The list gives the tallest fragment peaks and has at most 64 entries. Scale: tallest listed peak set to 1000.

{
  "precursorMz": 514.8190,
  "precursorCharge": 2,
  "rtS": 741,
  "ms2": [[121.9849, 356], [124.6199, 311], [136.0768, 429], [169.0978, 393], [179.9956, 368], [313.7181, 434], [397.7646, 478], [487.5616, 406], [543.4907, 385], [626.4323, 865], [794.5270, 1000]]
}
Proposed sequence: YAPAPLLRK
ID confidence: more likely than not, 75%
Neutral mass: 1027.623 Da
Fragment annotation: Y immonium (136.08), int(AP) (169.10), y(5)(2+) (313.72), y(7)(2+) (397.76), y(5) (626.43), y(7) (794.53)

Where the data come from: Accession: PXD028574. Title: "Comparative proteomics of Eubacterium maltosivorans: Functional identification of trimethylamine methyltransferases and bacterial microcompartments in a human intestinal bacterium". The origin of the sample is Eubacterium maltosivorans. Digestion of the proteins employed trypsin. Instrument: Orbitrap Exploris 480, HCD.